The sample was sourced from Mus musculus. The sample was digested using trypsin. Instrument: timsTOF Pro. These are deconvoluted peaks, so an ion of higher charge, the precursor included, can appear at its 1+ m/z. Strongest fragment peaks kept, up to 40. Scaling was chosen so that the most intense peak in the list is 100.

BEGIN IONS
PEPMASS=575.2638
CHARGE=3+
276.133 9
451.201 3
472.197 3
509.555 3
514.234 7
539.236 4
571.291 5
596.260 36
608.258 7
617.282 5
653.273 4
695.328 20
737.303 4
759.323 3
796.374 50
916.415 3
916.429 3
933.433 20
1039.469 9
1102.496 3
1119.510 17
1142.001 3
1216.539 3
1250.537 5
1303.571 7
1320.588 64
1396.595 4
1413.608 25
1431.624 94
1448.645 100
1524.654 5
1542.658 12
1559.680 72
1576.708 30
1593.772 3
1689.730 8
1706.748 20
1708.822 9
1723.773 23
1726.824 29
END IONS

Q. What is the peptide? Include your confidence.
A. FQQSNWHTVGC(+57.02)GFR
Estimated probability: 99%

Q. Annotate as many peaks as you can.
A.
m/z 276.133: b2
m/z 539.236: y4
m/z 596.260: y5
m/z 617.282: y10^2
m/z 695.328: y6
m/z 796.374: y7
m/z 916.415: y8-NH3
m/z 933.433: y8
m/z 1102.496: y9-NH3
m/z 1119.510: y9
m/z 1216.539: y10-NH3
m/z 1303.571: y11-NH3
m/z 1320.588: y11
m/z 1431.624: y12-NH3
m/z 1448.645: y12
m/z 1559.680: y13-NH3
m/z 1576.708: y13
m/z 1723.773: precursor

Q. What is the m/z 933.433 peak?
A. Assignment for m/z 933.433: y8, i.e. the last 8 residues (HTVGCGFR), charge 1+.

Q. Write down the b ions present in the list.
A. b2.